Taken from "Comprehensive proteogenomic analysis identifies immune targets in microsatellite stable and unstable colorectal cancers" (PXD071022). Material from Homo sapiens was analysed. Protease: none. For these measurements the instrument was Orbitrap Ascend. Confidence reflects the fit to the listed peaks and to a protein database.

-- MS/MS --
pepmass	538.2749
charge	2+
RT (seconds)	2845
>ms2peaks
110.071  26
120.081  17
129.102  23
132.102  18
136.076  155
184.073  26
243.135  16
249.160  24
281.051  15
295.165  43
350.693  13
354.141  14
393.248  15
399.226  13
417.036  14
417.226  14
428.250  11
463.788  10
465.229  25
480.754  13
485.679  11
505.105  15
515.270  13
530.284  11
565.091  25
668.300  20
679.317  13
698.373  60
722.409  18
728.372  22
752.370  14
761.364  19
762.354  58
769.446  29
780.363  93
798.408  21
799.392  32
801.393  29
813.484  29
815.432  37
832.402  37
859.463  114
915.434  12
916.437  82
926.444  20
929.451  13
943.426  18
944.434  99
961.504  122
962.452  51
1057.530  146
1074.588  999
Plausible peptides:
#1 SEHGEKLYL, probability 0.99
Modifications: none
Molecular formula: C48H74N12O16
Calculated mass: 1074.5346 Da
Error: +0.6 ppm
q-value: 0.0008
Protein's organism: Homo sapiens
Labelled peaks:
ion	m/z
imm H	110.07
y1	132.10
imm Y	136.08
y2	295.17
b3	354.14
b6	668.30
y6	722.41
y7	859.46
b8-H2O	926.44